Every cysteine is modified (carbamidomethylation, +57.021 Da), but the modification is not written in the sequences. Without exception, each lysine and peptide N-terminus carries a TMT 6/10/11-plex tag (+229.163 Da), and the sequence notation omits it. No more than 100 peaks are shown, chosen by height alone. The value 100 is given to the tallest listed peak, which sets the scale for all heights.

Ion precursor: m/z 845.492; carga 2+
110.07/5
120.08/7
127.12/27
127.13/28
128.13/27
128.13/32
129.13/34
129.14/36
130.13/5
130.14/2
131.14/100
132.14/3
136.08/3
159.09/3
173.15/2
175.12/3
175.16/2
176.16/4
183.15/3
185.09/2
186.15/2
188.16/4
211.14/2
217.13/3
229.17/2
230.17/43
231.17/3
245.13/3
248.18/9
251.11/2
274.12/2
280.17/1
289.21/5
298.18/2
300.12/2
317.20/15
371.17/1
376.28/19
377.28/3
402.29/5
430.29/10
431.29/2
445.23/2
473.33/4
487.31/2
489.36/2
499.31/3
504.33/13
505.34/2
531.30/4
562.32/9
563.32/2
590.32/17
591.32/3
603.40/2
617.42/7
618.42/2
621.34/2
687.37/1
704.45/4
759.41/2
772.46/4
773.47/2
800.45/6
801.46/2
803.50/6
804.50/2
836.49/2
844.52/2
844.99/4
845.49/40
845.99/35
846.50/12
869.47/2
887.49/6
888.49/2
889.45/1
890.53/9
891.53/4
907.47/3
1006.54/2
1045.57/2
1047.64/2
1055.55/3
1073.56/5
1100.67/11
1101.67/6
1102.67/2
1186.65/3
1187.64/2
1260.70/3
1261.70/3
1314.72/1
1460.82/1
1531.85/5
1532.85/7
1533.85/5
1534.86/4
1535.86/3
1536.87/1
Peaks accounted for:
376.28: y1 +K
504.33: y2 +Q
617.42: y3 +I
803.50: y4 +W
890.53: y5 +S
1100.67: y7 +PI
1260.70: y8 +C
317.20: b1 +S
430.29: b2 +L
590.32: b3 +C
687.37: b4 +P
800.45: b5 +I
887.49: b6 +S
1073.56: b7 +W
1186.65: b8 +I
1314.72: b9 +Q
487.31: y2-NH3
869.47: b6-H2O
1055.55: b7-H2O
289.21: a1
402.29: a2
562.32: a3
772.46: a5
1045.57: a7
836.49: precursor-H2O++
845.49: precursor++
183.15: int. PI-CO
211.14: int. PI
274.12: int. SW
280.17: int. PIS-H2O
298.18: int. PIS
371.17: int. LCP
159.09: W immonium
230.17: intact tag
127.12: reporter
127.13: reporter
128.13: reporter
128.13: reporter
129.13: reporter
129.14: reporter
130.13: reporter
130.14: reporter
131.14: reporter
132.14: reporter M+1
231.17: intact tag M+1
377.28: y1 M+1
431.29: b2 M+1
505.34: y2 M+1
563.32: a3 M+1
591.32: b3 M+1
618.42: y3 M+1
773.47: a5 M+1
801.46: b5 M+1
804.50: y4 M+1
845.99: precursor++ M+1
846.50: precursor++ M+2
888.49: b6 M+1
891.53: y5 M+1
1101.67: y7 M+1
1102.67: y7 M+2
1261.70: y8 M+1
Match: SLCPISWIQK
Match probability: 99%
Not ruled out: none in contention
Modifications: only the fixed ones; Formula: C72[13C]8H130N16[15N]2O19S; Calculated monoisotopic mass: 1688.9689 Da; Share of listed intensity explained: 84%; Cleavages seen: 9 of 9; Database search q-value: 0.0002; Protein match: Cytochrome c oxidase subunit (LOC100692674, I3KVG2); Position in protein: 63-72; Organism: Oreochromis niloticus; Measured neutral mass: 1688.969 Da; Stretches of unproven order: none

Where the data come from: The biological material was derived from Oreochromis niloticus niloticus. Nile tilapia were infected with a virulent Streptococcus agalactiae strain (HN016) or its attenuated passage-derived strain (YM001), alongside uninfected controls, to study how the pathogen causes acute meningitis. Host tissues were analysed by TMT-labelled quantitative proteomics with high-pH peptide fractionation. Recorded for this sample: fraction: 10. Proteolytic enzyme: trypsin. Instrument: Q Exactive (fragmentation by HCD).